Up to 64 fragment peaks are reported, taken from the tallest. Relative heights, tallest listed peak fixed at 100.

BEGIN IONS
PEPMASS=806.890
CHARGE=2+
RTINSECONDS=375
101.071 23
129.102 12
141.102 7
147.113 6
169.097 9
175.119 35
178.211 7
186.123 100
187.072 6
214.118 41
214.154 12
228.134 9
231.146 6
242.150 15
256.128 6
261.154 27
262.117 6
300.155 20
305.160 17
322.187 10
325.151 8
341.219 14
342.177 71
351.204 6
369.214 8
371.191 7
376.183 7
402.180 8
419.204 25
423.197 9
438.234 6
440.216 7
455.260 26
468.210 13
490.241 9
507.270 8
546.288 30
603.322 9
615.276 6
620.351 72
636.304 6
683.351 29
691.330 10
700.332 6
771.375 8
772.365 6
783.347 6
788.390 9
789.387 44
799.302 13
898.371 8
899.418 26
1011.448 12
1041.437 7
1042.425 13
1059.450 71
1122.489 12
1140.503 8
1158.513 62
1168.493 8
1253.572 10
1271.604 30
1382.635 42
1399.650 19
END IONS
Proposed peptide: NVQLVC[Carbamidomethyl]SEHGLDNK
Match confidence: secure, 99%
Alternatives: none
Molecular formula: C66H109N21O24S
Theoretical neutral mass: 1611.7675 Da
Explained intensity: 63%
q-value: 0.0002
Order not shown by the fragments: N1-V2, S7-E8, G10-L11
Peak assignments: y(1) 147.113, y(2) 261.154, y(3) 376.183, y(5) 546.288, y(6) 683.351, y(8) 899.418, y(9) 1059.450, y(10) 1158.513, y(11) 1271.604, y(11)++ 636.304, y(12) 1399.650, y(12)++ 700.332, b(2) 214.118, b(3) 342.177, b(4) 455.260, y(1)-H2O 129.102, y(9)-H2O 1041.437, y(9)-NH3 1042.425, y(10)-H2O 1140.503, y(12)-NH3 1382.635, y(12)-H2O++ 691.330, b(3)-NH3 325.151, b(4)-NH3 438.234, a(2) 186.123, int QL-CO 214.154, int VQ 228.134, int QL 242.150, int VQL 341.219, int HGLD 423.197, imm. Q 101.071

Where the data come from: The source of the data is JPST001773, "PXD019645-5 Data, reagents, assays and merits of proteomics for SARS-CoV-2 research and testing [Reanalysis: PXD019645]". Protein digestion was performed with trypsin. Source instrument: Orbitrap Fusion Lumos.